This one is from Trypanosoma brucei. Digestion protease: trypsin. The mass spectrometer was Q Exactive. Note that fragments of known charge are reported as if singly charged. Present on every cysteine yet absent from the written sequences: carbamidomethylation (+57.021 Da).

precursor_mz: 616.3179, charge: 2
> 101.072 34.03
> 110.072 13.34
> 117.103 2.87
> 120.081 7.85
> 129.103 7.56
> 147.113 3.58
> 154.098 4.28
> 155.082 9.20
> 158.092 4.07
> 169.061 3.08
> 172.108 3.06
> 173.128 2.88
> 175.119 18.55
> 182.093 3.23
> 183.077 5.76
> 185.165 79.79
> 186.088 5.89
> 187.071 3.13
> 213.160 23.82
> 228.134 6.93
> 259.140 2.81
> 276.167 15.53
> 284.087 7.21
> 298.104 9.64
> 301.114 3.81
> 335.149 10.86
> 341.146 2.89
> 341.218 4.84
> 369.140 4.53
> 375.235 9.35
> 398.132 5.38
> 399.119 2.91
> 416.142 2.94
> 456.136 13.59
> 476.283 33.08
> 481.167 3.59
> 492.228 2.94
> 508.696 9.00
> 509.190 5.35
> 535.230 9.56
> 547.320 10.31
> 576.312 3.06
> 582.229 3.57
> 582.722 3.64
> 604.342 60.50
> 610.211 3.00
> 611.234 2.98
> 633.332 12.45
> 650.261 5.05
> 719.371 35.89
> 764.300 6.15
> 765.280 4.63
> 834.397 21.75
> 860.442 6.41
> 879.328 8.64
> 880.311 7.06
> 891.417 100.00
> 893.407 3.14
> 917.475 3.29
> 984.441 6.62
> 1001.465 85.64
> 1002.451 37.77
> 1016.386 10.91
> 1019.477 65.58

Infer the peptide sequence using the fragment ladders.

The precursor ion at m/z 616.3179 carries charge 2+, so its neutral mass is 1230.621 Da.

With water plus a proton (19.018) as the starting point, the y ladder from the C-terminus reads:
y1 175.119: +156.101 = R
y2 276.167: +101.048 = T
y3 375.235: +99.068 = V
y4 476.283: +101.048 = T
y5 547.320: +71.037 = A
y6 604.342: +57.022 = G
y7 719.371: +115.029 = D
y8 834.397: +115.026 = D
y9 891.417: +57.020 = G
y10 1019.477: +128.060 = Q
Step from the final y ion to the whole peptide (MH+): 212.15 = a gap (could be L/I + V, in either order)

b ladder, read from the N-terminal end, beginning with a proton (1.007):
b2 213.160: +212.153 = a gap (could be L/I + V, in either order)
b3 341.218: +128.058 = Q

Partial sequence: <212.153>QGDDGATVTR.

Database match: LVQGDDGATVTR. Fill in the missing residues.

LV accounts for the 212.153 gap (calc. 212.152).
Whole peptide: calculated 1230.620 Da, measured 1230.621.

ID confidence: secure, 99%
Fragment assignments:
101.072  imm Q
158.092  y1-NH3+
175.119  y1+
185.165  a2+
186.088  int. QG
213.160  b2+
228.134  int. VQ
259.140  y2-NH3+
276.167  y2+
301.114  int. QGD
341.218  b3+
375.235  y3+
416.142  int. QGDD
476.283  y4+
547.320  y5+
604.342  y6+
719.371  y7+
834.397  y8+
891.417  y9+
1001.465  y10-H2O+
1002.451  y10-NH3+
1019.477  y10+